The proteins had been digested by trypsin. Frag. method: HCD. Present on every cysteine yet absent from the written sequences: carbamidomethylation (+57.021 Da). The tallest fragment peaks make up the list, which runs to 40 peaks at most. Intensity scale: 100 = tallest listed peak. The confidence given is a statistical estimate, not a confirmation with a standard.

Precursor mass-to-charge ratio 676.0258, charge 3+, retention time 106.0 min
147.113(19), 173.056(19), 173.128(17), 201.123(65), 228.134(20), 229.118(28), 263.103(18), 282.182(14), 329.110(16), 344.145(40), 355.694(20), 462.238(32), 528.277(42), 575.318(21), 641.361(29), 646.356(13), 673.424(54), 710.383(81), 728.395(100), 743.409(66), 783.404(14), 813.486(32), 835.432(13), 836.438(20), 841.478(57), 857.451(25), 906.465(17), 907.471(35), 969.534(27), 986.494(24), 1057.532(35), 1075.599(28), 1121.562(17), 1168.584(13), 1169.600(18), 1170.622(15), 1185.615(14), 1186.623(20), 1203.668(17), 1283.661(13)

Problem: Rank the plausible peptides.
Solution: {"RLEEISIQAENPAIWEK": "99%"}

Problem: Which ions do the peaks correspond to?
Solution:
147.113,y1
173.128,internal-IS-CO
201.123,internal-IS
282.182,internal-PAI
355.694,b6-H2O++
462.238,y3
528.277,b4
575.318,y4
641.361,b5
646.356,y5
710.383,b6-H2O
728.395,b6
743.409,y6
813.486,a7
841.478,b7
857.451,y7
969.534,b8
986.494,y8
1057.532,y9
1283.661,b11

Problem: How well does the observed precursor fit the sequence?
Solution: Error in ppm: +1.2 (calculated m/z 676.0250).

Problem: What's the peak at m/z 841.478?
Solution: You are looking at b7 at m/z 841.478, which corresponds to the first 7 residues (RLEEISI), charge 1+.

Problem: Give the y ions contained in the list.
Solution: y1, y3, y4, y5, y6, y7, y8 and y9.